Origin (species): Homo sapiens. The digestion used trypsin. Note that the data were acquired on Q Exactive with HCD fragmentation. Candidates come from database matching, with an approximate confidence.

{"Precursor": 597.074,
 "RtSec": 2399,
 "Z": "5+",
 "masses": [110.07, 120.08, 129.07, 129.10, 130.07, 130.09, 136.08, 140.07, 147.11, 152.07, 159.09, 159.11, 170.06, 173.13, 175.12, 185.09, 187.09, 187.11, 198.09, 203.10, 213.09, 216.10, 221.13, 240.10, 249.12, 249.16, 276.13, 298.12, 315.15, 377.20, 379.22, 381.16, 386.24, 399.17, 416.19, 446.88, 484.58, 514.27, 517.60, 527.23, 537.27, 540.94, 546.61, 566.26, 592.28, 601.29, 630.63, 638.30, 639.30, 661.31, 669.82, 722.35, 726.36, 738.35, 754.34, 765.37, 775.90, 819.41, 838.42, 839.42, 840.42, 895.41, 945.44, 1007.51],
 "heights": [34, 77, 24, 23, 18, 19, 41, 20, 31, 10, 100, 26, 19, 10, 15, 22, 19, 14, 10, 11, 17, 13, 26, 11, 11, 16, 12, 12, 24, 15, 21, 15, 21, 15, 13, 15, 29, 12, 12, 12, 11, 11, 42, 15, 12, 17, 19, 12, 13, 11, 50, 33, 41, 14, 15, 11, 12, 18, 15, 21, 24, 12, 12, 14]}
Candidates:
1. ETWQQGNTFTC[+47.9847]SVLHEGLHNHHTEK	40%
2. another sequence or form	60%
Precursor neutral mass: 2980.334 Da
Labelled peaks: 147.11 y1; 377.20 y3; 514.27 y4; 765.37 y6; 601.29 y10^2+; 669.82 y11^2+; 446.88 y11^3+; 726.36 y12^2+; 484.58 y12^3+; 775.90 y13^2+; 517.60 y13^3+; 819.41 y14^2+; 546.61 y14^3+; 945.44 y16^2+; 630.63 y16^3+; 129.10 y1-H2O; 130.09 y1-NH3; 249.12 y4-NH3^2+; 592.28 y10-H2O^2+; 661.31 y11-NH3^2+; 213.09 b2-H2O; 399.17 b3-H2O; 527.23 b4-H2O; 203.10 a2; 159.11 int SV-CO; 187.11 int SV; 198.09 int NT-H2O; 216.10 int NT; 315.15 int WQ; 416.19 int TWQ; 110.07 imm H; 120.08 imm F; 159.09 imm W